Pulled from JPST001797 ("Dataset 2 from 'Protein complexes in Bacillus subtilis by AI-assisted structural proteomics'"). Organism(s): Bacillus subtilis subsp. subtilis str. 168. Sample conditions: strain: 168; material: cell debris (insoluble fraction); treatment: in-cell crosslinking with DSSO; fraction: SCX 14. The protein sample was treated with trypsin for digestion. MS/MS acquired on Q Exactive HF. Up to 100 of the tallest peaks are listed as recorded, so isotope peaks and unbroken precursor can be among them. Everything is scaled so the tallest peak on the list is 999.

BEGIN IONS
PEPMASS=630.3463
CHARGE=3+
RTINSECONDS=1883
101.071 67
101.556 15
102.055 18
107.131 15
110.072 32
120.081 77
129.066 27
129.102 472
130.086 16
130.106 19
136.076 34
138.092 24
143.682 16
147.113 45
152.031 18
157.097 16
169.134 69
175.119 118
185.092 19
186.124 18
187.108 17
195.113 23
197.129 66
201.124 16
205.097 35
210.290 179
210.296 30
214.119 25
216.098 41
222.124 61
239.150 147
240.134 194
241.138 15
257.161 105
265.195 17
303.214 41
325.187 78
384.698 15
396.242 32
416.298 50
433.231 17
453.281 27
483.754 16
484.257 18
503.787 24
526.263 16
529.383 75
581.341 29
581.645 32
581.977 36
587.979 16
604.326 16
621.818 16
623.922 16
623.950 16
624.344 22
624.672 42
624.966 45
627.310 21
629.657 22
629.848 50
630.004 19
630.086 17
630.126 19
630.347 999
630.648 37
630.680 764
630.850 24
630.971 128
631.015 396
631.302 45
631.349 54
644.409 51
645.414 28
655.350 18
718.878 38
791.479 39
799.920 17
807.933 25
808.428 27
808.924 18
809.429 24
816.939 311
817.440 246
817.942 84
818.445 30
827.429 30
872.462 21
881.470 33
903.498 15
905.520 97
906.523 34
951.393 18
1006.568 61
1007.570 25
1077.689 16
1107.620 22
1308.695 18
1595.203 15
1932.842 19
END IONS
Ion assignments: y1 175.119 | y2 303.214 | y3 416.298 | y4 529.383 | y4^2 265.195 | y5 644.409 | y6 791.479 | y6^2 396.242 | y7 905.520 | y8 1006.568 | y8^2 503.787 | y9 1107.620 | y11 1308.695 | y12^2 718.878 | y14^2 816.939 | b2 257.161 | b4 453.281 | b5 581.341 | y14-H2O^2 807.933 | y15-NH3^2 872.462 | b2-H2O 239.150 | b2-NH3 240.134 | b2-H2O^2 120.081 | b8-H2O^2 433.231 | b9-H2O^2 483.754 | precursor-H2O^3 624.344 | precursor-NH3^3 624.672 | precursor^3 630.347 | internal PV-CO 169.134 | internal PV 197.129 | internal QS 216.098 | internal QPV 325.187 | internal PVQSN 526.263 | internal PVQSNT 627.310 | Imm-Q 101.071 | b2-NH3 13C 241.138 | b9-H2O^2 13C 484.257 | precursor^3 13C 630.680 | precursor^3 13C2 631.015 | precursor^3 13C3 631.349 | y5 13C 645.414 | y14-H2O^2 13C 808.428 | y14-H2O^2 13C2 808.924 | y14-H2O^2 13C3 809.429 | y14^2 13C 817.440 | y14^2 13C2 817.942 | y14^2 13C3 818.445 | y7 13C 906.523 | y8 13C 1007.570
ID: KQPVQSNTTNFDILKR
P(correct): 0.99
Modifications: none; Formula: C82H137N25O26; Calculated mass: 1888.0167 Da; Error: +0.2 ppm; Share of listed intensity explained: 71%; Bond coverage: 12 of 15; Organism: Bacillus subtilis